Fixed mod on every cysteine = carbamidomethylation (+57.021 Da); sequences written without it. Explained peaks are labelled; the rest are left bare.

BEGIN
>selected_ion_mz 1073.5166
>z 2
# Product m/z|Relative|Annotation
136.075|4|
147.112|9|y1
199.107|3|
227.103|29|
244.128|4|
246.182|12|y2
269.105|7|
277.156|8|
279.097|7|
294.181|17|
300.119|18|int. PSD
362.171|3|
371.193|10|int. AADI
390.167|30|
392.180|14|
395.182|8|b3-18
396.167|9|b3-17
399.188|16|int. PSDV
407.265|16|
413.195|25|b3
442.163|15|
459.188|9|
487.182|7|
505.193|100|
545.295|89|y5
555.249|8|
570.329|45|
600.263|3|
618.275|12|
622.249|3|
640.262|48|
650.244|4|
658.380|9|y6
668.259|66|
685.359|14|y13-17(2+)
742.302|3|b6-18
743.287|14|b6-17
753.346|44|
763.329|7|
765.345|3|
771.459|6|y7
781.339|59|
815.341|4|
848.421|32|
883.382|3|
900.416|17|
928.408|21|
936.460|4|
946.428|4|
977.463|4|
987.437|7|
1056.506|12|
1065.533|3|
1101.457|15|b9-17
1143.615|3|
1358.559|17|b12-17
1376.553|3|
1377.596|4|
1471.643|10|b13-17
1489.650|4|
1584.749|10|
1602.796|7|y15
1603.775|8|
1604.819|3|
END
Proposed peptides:
  QFHMTDMLNAADIIPSDVK (prob. 90%)
PTMs: none; Theoretical neutral mass: 2145.0235 Da; Precursor mass error: -2.2 ppm; Matched intensity: 29%; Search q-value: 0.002; Organism: Trichoplusia ni; Observed mass: 2145.019 Da; Order not shown by the fragments: Q1-H3, T5-D12, P15-D17

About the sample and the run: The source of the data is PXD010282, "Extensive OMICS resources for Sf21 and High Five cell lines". Organisms in this study: Spodoptera frugiperda and Trichoplusia ni. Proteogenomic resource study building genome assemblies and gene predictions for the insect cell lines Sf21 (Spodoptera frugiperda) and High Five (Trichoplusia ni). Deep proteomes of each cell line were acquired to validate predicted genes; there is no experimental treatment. Sample conditions: strain: High Five; material: cells; extract: tryptic peptides, high pH reversed-phase prefractionated; method: MaxQuant Andromeda peak list, HCD FTMS. Protease for the digest: trypsin. Charge deconvolution was applied to those fragments whose charge was readable.